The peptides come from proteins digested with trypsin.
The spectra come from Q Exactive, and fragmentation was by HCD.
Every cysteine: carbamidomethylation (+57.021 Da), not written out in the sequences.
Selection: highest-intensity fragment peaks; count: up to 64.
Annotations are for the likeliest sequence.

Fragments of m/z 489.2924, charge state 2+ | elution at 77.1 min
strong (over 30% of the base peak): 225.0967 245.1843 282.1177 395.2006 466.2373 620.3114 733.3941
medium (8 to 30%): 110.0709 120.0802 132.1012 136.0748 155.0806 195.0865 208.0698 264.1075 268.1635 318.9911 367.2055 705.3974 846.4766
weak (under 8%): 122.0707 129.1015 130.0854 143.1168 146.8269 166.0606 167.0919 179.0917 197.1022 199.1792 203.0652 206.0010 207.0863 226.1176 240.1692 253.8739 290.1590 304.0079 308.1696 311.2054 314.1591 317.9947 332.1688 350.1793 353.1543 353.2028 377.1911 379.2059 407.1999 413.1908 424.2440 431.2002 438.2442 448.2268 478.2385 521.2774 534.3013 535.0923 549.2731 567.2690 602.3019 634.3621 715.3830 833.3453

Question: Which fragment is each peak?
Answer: H immonium at 110.0709, y1 at 132.1012, PG internal at 155.0806, HG-CO internal at 167.0919, HG internal at 195.0865, a2 at 197.1022, b2-H2O at 207.0863, b2 at 225.0967, APG internal at 226.1176, y2 at 245.1843, b3-H2O at 264.1075, PGI internal at 268.1635, b3 at 282.1177, HGI internal at 308.1696, a4 at 367.2055, b4-H2O at 377.1911, HGIA internal at 379.2059, b4 at 395.2006, a5 at 438.2442, b5-H2O at 448.2268, b5 at 466.2373, b7-H2O at 602.3019, b7 at 620.3114, a8 at 705.3974, b8-H2O at 715.3830, b8 at 733.3941, b9 at 846.4766

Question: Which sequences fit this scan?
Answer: SHGIAPGILL 0.99

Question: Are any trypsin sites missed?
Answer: No.

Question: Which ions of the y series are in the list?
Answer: y1 and y2.

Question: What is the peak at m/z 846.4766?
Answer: m/z 846.4766: b9, the first 9 residues (SHGIAPGIL), charge 1+.